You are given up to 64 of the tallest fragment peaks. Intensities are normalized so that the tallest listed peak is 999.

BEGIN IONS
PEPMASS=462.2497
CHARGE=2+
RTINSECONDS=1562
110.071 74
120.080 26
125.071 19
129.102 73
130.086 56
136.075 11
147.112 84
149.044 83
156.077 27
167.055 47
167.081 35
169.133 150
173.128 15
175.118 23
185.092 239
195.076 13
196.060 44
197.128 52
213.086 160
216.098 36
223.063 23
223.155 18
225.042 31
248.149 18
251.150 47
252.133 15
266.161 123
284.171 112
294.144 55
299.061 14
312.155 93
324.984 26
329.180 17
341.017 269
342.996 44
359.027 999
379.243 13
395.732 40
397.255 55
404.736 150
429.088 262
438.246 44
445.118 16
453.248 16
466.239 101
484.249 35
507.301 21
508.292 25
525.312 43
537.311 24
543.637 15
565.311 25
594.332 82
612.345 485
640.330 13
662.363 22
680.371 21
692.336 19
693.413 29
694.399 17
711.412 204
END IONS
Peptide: DPVSQLHK, 0.99
Molecular formula: C40H66N12O13
Theoretical neutral mass: 922.4872 Da
Precursor error: -2.6 ppm
Share of listed intensity explained: 54%
Protein match: Recombining binding protein suppressor of hairless (RBPJ, Q06330)
Location: 278-285
Annotated peaks:
110.071 immonium H
129.102 y1-H2O
130.086 y1-NH3
147.112 y1
169.133 internal-PV-CO
185.092 a2
195.076 b2-H2O
197.128 internal-PV
213.086 b2
216.098 internal-SQ
223.155 internal-LH-CO
251.150 internal-LH
266.161 y2-H2O
284.171 y2
294.144 b3-H2O
312.155 b3
329.180 internal-SQL
379.243 y3-H2O
395.732 y7-H2O++
397.255 y3
404.736 y7++
453.248 precursor-H2O++
466.239 internal-SQLH
507.301 y4-H2O
508.292 y4-NH3
525.312 y4
594.332 y5-H2O
612.345 y5
640.330 b6
662.363 internal-PVSQLH
711.412 y6

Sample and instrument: organism=Homo sapiens. Fragmentation technique: HCD.